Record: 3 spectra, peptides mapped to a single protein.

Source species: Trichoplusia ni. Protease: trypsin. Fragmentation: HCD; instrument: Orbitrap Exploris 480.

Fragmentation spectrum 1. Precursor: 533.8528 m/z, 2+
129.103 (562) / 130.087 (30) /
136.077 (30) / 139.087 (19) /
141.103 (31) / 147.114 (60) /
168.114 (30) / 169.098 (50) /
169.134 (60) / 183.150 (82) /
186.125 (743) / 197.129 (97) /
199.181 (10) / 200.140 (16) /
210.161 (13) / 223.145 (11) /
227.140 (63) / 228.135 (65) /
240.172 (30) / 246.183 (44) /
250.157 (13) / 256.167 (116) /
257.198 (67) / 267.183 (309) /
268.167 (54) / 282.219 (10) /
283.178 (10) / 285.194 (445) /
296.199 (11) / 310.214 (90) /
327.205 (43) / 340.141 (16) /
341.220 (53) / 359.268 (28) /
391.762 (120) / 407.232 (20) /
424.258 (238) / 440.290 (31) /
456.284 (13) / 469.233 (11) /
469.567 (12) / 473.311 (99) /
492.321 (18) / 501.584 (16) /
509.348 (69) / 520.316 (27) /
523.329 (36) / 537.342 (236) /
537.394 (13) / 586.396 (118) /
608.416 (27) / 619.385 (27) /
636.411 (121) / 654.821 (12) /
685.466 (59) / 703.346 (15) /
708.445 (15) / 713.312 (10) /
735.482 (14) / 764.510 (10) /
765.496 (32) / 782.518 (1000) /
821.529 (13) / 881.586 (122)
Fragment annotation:
y1-H2O	129.103
y1-NH3	130.087
y1	147.114
b2-H2O	168.114
b2-NH3	169.098
internal VP-CO	169.134
b2	186.125
internal VP	197.129
internal IN-CO	200.140
internal IN	228.135
y2	246.183
a3	257.198
b3-H2O	267.183
b3-NH3	268.167
b3	285.194
internal VPV	296.199
internal PVI	310.214
internal VIN	327.205
internal INI	341.220
y3	359.268
y7++	391.762
internal PVIN	424.258
internal VINI	440.290
y4-NH3	456.284
y4	473.311
internal PVINI	537.342
y5	586.396
internal PVINIV	636.411
y6	685.466
b7	708.445
y7-NH3	765.496
y7	782.518
b8	821.529
y8	881.586
Best hit: GKVPVINIVK - very high

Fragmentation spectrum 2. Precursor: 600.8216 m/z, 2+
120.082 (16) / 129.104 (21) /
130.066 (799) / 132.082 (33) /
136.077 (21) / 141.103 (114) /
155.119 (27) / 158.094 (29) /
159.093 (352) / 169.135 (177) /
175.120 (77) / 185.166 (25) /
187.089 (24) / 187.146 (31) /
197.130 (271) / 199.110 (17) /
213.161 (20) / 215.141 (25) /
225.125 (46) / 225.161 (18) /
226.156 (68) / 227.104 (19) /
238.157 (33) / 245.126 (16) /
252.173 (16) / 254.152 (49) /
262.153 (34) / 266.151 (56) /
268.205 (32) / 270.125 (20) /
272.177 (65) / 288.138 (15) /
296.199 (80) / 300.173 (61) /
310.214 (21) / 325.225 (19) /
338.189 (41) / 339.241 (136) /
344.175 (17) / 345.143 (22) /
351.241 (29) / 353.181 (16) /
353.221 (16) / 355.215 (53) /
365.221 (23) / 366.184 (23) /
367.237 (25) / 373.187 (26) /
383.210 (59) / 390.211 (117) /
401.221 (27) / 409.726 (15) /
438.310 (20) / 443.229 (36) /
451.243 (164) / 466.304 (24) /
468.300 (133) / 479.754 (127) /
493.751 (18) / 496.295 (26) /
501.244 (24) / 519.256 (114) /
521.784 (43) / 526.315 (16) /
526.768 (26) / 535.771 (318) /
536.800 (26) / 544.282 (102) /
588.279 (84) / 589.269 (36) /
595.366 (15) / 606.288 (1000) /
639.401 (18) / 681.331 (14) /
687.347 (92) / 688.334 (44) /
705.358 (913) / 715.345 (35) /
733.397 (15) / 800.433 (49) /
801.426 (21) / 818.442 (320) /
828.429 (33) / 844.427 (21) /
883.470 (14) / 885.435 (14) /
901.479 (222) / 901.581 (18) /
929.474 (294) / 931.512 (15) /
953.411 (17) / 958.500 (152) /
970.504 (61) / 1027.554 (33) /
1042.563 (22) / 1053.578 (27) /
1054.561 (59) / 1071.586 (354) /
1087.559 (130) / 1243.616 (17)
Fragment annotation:
y1-NH3	158.094
immonium W	159.093
internal T(-h2o)L-CO	169.135
y1	175.120
internal LV-CO	185.166
internal T(-h2o)L	197.130
internal LV	213.161
y2-NH3	245.126
y2	262.153
internal WT(-h2o)	270.125
a2	272.177
internal T(-h2o)LV	296.199
b2	300.173
y6-H2O++	344.175
internal SEQ	345.143
y6++	353.181
a3	355.215
y3-NH3	373.187
b3	383.210
y3	390.211
y7++	409.726
y8++	451.243
a4	468.300
b4	496.295
y4-H2O	501.244
y4	519.256
y9-NH3++	535.771
y9++	544.282
y5-H2O	588.279
b5	595.366
y5	606.288
y6-H2O	687.347
y6-NH3	688.334
y6	705.358
y7-H2O	800.433
y7	818.442
y8-H2O	883.470
y8	901.479
y9	1087.559
Best hit: LWT(-h2o)LVSEQSR - high

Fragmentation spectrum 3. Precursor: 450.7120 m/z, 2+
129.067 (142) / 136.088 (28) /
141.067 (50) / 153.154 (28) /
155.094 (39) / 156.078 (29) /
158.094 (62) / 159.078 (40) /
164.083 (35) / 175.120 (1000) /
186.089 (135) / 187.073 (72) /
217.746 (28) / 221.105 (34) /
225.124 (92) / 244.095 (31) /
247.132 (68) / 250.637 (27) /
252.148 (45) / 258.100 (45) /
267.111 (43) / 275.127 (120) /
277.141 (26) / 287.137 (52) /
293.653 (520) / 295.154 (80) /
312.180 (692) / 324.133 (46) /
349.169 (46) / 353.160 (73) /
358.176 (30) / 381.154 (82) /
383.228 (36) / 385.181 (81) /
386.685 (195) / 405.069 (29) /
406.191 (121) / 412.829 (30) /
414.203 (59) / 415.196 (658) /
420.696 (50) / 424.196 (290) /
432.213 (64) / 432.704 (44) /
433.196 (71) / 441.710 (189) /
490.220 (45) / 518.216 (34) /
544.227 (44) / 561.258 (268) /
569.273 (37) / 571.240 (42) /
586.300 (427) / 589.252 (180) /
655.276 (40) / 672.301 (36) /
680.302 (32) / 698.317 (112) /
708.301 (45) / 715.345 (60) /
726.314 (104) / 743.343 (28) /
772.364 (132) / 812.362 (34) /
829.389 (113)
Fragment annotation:
b2	129.067
a3	158.094
internal GE-CO	159.078
y1	175.120
b3	186.089
internal GE	187.073
internal GGE	244.095
internal HH-CO	247.132
internal EH	267.111
internal HH	275.127
y4++	293.653
y2-NH3	295.154
y2	312.180
internal GEH	324.133
y5-H2O++	349.169
y5++	358.176
internal GGEH	381.154
y6++	386.685
y7-H2O++	406.191
y7++	415.196
y3-NH3	432.213
p-H2O++	441.710
a6	561.258
y4-NH3	569.273
b6-H2O	571.240
y4	586.300
b6	589.252
y5-NH3	698.317
b7-H2O	708.301
y5	715.345
b7	726.314
y6	772.364
y7-NH3	812.362
y7	829.389
Best hit: AGGEHHHR - very high

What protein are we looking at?
Large ribosomal subunit protein uL15 (LOC113508582, A0A7E5X521).

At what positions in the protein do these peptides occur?
AGGEHHHR (35-42), LWTLVSEQSR (78-87), GKVPVINIVK (96-105).

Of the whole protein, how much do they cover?
19% coverage, from 28 of 148 residues.